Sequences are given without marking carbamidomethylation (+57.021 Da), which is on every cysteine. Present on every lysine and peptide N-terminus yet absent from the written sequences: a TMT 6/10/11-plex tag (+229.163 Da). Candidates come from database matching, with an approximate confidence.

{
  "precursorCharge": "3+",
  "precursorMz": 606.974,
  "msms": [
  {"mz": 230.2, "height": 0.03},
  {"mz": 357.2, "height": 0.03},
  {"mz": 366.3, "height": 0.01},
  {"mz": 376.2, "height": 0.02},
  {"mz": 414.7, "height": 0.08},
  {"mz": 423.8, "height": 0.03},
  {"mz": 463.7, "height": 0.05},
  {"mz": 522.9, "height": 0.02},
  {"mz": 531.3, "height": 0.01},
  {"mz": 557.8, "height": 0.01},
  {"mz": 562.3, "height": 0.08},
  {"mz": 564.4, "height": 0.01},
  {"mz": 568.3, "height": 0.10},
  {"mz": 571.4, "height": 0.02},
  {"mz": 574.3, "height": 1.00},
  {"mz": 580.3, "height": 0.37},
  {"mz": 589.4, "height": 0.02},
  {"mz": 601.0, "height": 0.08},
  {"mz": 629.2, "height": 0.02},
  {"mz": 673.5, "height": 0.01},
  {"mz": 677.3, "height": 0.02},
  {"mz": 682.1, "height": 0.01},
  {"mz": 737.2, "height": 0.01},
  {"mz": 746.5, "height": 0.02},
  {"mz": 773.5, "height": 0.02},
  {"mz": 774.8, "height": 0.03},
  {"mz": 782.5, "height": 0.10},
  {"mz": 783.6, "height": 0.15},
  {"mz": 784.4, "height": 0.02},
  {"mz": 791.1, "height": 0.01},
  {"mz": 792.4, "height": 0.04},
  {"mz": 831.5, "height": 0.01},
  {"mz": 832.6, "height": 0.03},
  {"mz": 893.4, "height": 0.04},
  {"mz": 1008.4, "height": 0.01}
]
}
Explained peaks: 562.3 y3 +GEK, 677.3 y4 +D, 893.4 y6 +SE, 463.7 b4++, 357.2 b3-H3PO4++, 414.7 b4-H3PO4++, 580.3 b7-H3PO4++, 783.6 a3, 574.3 parent-H3PO4+++, 601.0 parent-H2O+++
Leading candidate: GKS(ph)DSEDGEK
Est. probability: 98%
Modifications: phosphorylation on S3
Chemical formula: C64[13C]12H127N15[15N]3O30P
Cleavages seen: 3 of 9
Neutral mass: 1817.900 Da
Stretches of unproven order: G1-D4, S5-E6, G8-K10

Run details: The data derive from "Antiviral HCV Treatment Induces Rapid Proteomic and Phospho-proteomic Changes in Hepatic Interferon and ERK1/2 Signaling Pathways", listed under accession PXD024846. The biological material was derived from Homo sapiens. Recorded for this sample: material: liver biopsy; clinical group: chronic hepatitis C virus infection; treatment: before and after direct-acting antiviral therapy mixed in TMT plex. Data acquired on Orbitrap Fusion. Low-resolution MS/MS; allow 0.5 m/z on fragment masses.